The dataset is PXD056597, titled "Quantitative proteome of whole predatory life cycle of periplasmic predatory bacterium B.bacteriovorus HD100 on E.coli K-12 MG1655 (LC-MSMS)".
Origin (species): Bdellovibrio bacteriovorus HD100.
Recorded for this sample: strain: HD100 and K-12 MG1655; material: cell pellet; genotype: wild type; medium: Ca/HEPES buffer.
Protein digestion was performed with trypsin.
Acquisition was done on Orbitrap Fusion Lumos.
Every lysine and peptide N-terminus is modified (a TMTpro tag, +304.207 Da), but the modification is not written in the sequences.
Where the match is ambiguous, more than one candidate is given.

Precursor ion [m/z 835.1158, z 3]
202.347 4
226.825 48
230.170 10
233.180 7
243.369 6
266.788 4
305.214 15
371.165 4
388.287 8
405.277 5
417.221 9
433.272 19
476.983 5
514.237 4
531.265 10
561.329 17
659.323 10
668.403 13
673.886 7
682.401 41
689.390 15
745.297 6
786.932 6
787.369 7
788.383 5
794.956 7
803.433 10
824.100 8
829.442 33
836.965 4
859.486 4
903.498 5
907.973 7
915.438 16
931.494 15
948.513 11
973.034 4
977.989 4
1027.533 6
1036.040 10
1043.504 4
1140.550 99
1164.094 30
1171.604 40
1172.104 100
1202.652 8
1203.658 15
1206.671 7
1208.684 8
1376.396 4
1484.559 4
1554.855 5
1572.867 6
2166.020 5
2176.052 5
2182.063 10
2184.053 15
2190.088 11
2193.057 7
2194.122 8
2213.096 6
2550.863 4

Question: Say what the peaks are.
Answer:
  305.214 tag ion
  371.165 internal QQN
  405.277 a1
  417.221 y3
  433.272 b1
  514.237 y4-NH3
  531.265 y4
  561.329 b2
  659.323 y5
  673.886 b6-NH3^2
  682.401 b6^2
  689.390 b3
  786.932 y10^2
  794.956 b8^2
  803.433 b4
  829.442 p-NH3^3
  903.498 a5
  907.973 y12^2
  915.438 y7
  931.494 b5
  1027.533 y14-NH3^2
  1036.040 y14^2
  1043.504 y8
  1140.550 y9
  1572.867 y10

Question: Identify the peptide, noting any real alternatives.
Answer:
- QQQNQKPQQQQNQNR, very strong, 99%

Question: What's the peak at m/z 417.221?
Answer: You are looking at y3 at m/z 417.221, which corresponds to the last 3 residues (QNR), charge 1+.